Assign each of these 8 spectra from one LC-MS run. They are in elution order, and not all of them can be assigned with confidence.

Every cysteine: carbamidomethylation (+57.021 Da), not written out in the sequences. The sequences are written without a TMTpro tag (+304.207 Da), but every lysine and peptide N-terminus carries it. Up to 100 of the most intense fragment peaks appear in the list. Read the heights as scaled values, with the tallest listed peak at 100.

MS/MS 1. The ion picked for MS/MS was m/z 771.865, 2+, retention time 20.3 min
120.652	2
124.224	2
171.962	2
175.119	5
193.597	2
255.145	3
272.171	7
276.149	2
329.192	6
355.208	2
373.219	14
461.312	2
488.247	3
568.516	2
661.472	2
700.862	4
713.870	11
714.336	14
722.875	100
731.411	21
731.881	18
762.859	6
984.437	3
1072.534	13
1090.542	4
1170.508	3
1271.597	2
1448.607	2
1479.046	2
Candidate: RGSGS(+79.97)PEDTPR (strong, 90%); or RGS(+79.97)GSPEDTPR (very weak, 5%)
The fragments leave the site open.
Intensity explained: 76%
Peak annotations (top candidate): y1 = 175.119; y2-NH3 = 255.145; y2 = 272.171; y3-H2O = 355.208; y3 = 373.219; b1 = 461.312; y4 = 488.247; y6 = 714.336; parent-H3PO4++ = 722.875; b5-H3PO4 = 731.411; parent-H2O++ = 762.859; y10-H3PO4 = 984.437; b8-H3PO4 = 1072.534; b8 = 1170.508

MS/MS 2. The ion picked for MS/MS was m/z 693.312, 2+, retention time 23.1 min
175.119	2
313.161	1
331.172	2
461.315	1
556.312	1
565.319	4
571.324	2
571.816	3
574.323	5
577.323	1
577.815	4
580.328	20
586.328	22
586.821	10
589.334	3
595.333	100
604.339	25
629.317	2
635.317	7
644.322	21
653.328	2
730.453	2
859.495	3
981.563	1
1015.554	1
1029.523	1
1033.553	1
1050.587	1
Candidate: RS(+79.97)ISES(+79.97)SR (very weak, 25%); or RS(+79.97)ISESS(+79.97)R (very weak, 25%); or RSIS(+79.97)ES(+79.97)SR (very weak, 20%); or RSIS(+79.97)ESS(+79.97)R (very weak, 15%)
The fragments leave the site open.
Peak annotations (top candidate): y1 = 175.119; y3-H3PO4 = 331.172; b1 = 461.315; parent-H3PO4++ = 644.322; b4-H3PO4 = 730.453; b5-H3PO4 = 859.495

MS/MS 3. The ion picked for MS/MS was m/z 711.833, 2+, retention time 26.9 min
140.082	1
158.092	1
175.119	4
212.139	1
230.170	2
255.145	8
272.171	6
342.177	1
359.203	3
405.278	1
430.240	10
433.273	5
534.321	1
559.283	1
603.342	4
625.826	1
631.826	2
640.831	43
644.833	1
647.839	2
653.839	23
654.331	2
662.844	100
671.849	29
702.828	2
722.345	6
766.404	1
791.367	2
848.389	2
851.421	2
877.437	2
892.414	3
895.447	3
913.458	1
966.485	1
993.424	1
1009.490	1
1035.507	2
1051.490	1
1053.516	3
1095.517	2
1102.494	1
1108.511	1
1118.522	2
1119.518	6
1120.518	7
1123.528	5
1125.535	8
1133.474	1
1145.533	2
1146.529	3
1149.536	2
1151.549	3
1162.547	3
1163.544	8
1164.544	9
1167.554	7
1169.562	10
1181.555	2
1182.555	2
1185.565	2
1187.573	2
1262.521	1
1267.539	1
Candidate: QTS(+79.97)YEASPR (very strong, 98%)
Intensity explained: 45%
Peak annotations: y1-NH3 = 158.092; y1 = 175.119; y2-NH3 = 255.145; y2 = 272.171; y3-NH3 = 342.177; y3 = 359.203; a1 = 405.278; y4 = 430.240; b1 = 433.273; b2 = 534.321; y5 = 559.283; b3-H3PO4 = 603.342; parent-H3PO4++ = 662.844; parent-H2O++ = 702.828; y6 = 722.345; b4-H3PO4 = 766.404; y7-H3PO4 = 791.367; y8-H3PO4 = 892.414; b5-H3PO4 = 895.447; b6-H3PO4 = 966.485; b5 = 993.424; b7-H3PO4 = 1053.516; b7-H2O = 1133.474

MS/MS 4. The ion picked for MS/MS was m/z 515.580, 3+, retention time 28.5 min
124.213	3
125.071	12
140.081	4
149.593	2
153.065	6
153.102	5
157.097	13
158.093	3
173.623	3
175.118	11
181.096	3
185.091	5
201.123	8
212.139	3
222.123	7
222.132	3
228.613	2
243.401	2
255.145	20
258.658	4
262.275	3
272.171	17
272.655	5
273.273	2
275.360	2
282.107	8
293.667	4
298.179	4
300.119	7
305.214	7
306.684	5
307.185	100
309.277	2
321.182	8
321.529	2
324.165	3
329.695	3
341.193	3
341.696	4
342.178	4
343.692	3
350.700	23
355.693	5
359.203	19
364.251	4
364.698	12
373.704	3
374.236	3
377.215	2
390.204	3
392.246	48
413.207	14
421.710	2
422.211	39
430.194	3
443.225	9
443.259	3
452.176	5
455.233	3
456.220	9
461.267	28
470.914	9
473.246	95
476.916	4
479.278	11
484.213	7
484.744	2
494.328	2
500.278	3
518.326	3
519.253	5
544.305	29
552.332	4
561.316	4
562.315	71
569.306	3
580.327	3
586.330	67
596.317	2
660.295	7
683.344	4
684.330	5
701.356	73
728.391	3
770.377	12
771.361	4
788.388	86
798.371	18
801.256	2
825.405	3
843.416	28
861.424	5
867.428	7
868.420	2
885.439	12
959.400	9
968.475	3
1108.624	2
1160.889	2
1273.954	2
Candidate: SST(+79.97)PSDINSPR (very strong, 98%)
Intensity explained: 60%
Peak annotations: internal PS-CO = 157.097; y1-NH3 = 158.093; y1 = 175.118; internal PS = 185.091; y4-NH3++ = 228.613; y2-NH3 = 255.145; y2 = 272.171; internal PSD-H2O = 282.107; y5++ = 293.667; internal PSD = 300.119; cleaved tag = 305.214; y3-H2O = 341.193; y3-NH3 = 342.178; y3 = 359.203; a1 = 364.251; b1 = 392.246; internal SDIN = 430.194; y8++ = 443.225; y4-H2O = 455.233; y4-NH3 = 456.220; b2-H2O = 461.267; y4 = 473.246; b2 = 479.278; y9-H3PO4++ = 484.744; b3-H3PO4 = 562.315; y5-NH3 = 569.306; y5 = 586.330; b3 = 660.295; y6-H2O = 683.344; y6-NH3 = 684.330; y6 = 701.356; y7-H2O = 770.377; y7-NH3 = 771.361; y7 = 788.388; b6-H3PO4 = 861.424; y8-H2O = 867.428; y8-NH3 = 868.420; y8 = 885.439; b6 = 959.400; y9-H3PO4 = 968.475

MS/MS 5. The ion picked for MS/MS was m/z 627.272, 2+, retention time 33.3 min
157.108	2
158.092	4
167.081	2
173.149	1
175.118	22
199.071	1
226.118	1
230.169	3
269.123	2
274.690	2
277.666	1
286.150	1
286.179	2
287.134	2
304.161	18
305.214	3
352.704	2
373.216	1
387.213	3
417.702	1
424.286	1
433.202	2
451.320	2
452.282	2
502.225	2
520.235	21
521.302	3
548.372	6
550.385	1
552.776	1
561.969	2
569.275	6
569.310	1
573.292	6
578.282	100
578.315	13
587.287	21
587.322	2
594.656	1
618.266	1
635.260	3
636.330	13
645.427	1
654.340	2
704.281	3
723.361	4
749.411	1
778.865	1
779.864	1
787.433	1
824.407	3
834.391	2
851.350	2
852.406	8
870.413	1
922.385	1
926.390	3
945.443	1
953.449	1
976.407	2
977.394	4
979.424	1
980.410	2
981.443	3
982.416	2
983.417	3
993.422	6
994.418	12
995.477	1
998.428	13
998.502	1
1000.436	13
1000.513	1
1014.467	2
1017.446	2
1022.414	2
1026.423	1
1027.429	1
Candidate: FS(+79.97)DSEER (very strong, 99%)
Intensity explained: 55%
Peak annotations: y1-H2O = 157.108; y1-NH3 = 158.092; y1 = 175.118; y2-H2O = 286.150; y2-NH3 = 287.134; y2 = 304.161; cleaved tag = 305.214; a1 = 424.286; y3 = 433.202; b1 = 452.282; y4-H2O = 502.225; y4 = 520.235; b2-H3PO4 = 521.302; parent-H3PO4++ = 578.282; parent-H2O++ = 618.266; y5 = 635.260; b3-H3PO4 = 636.330; y6-H3PO4 = 704.281; b4-H3PO4 = 723.361; b5-H3PO4 = 852.406; b6-H3PO4 = 981.443

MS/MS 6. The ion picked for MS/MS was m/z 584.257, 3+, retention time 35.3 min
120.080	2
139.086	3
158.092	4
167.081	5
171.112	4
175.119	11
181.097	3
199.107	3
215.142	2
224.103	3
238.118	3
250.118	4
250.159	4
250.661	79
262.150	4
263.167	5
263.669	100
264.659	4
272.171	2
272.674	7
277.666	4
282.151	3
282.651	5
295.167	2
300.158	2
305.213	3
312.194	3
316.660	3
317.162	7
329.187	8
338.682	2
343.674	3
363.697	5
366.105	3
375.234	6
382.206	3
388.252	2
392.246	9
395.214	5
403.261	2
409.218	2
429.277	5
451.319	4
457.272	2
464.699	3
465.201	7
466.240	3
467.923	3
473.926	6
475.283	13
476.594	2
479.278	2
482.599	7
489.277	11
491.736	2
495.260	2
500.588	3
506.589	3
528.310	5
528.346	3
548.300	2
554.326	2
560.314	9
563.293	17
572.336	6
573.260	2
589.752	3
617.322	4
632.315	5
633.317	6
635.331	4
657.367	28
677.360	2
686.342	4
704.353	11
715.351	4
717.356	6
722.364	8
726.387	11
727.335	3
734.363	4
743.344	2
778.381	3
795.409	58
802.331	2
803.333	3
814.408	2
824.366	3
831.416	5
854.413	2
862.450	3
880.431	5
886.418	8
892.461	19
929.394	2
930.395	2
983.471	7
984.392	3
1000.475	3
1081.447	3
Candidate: TS(+79.97)PPCS(+79.97)PANLSR (moderate, 80%); or T(+79.97)SPPCS(+79.97)PANLSR (very weak, 15%)
The fragments leave the site open.
Peak annotations (top candidate): y1-NH3 = 158.092; y1 = 175.119; y2 = 262.150; cleaved tag = 305.213; y6++ = 329.187; y7-H3PO4++ = 363.697; y3 = 375.234; b2-H3PO4 = 475.283; y4 = 489.277; y5 = 560.314; b3-H3PO4 = 572.336; b2 = 573.260; y10++ = 589.752; y6 = 657.367; y7-H3PO4 = 726.387; y7 = 824.366; y8-H3PO4 = 886.418; y9-H3PO4 = 983.471; y8 = 984.392; y9 = 1081.447

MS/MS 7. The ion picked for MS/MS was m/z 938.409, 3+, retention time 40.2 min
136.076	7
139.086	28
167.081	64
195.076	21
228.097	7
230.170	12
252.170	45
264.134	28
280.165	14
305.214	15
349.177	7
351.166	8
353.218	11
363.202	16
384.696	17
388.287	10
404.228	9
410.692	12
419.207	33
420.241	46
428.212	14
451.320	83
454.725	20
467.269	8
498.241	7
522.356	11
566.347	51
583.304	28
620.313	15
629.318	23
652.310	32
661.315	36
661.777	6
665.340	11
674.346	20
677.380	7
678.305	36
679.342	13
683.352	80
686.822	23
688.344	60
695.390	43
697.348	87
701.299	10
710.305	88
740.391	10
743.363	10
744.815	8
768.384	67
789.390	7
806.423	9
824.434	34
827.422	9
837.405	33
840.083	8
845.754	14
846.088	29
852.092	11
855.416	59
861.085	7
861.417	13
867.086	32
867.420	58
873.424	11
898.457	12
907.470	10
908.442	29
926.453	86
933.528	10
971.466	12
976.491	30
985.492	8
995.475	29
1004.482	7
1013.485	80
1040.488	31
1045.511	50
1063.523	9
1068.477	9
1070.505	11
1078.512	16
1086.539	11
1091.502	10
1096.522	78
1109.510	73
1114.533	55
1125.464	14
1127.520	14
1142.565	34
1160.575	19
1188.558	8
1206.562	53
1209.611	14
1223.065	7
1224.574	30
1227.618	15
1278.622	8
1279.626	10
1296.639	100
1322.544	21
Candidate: DYNASASTIS(+79.97)PPSS(+79.97)M(+15.99)EEDK (strong, 85%); or DYNASASTIS(+79.97)PPS(+79.97)SM(+15.99)EEDK (very weak, 10%)
The fragments leave the site open.
Intensity explained: 53%
Peak annotations (top candidate): imm Y = 136.076; cleaved tag = 305.214; b1 = 420.241; y1 = 451.320; y2 = 566.347; b2 = 583.304; y9-H3PO4++ = 661.315; y8++ = 661.777; y3-H2O = 677.380; y9-CH4SO++ = 678.305; b3-H2O = 679.342; y3 = 695.390; b3 = 697.348; y9-H2O++ = 701.299; y9++ = 710.305; a4 = 740.391; y10-H3PO4++ = 744.815; b4 = 768.384; y4-H2O = 806.423; y4 = 824.434; a5 = 827.422; b5-H2O = 837.405; b5 = 855.416; a6 = 898.457; y5-CH4SO = 907.470; b6-H2O = 908.442; b6 = 926.453; y5 = 971.466; a7 = 985.492; b7-H2O = 995.475; b7 = 1013.485; y6-H3PO4 = 1040.488; a8 = 1086.539; b8-H2O = 1096.522; b8 = 1114.533; y7-H3PO4 = 1127.520; b9-H2O = 1209.611; y8-H3PO4 = 1224.574; b9 = 1227.618; b10-H3PO4 = 1296.639; y8 = 1322.544

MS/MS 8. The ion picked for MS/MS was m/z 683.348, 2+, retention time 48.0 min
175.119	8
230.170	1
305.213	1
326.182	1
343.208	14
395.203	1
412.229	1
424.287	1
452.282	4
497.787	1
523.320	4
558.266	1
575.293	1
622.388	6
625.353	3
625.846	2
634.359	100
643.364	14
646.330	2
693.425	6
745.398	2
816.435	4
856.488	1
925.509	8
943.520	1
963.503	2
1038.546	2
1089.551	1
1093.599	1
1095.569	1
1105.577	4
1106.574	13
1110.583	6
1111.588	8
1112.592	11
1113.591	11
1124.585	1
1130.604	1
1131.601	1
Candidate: FAVAYS(+79.97)PAR (very strong, 99%)
Intensity explained: 65%
Peak annotations: y1 = 175.119; cleaved tag = 305.213; y3-NH3 = 326.182; y3 = 343.208; y4-H3PO4 = 412.229; a1 = 424.287; b1 = 452.282; b2 = 523.320; y5-H3PO4 = 575.293; b3 = 622.388; parent-H3PO4++ = 634.359; y6-H3PO4 = 646.330; b4 = 693.425; y7-H3PO4 = 745.398; y8-H3PO4 = 816.435; b5 = 856.488; b6-H3PO4 = 925.509; b8-H3PO4 = 1093.599

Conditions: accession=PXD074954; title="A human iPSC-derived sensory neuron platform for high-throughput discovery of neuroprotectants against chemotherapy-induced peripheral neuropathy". Biological source: Homo sapiens. Recorded for this sample: run type: fraction series; extract: Fe-NTA phosphopeptide enrichment; fraction: 7. Proteolysis: trypsin. MS instrument: Orbitrap Ascend | fragmentation: HCD.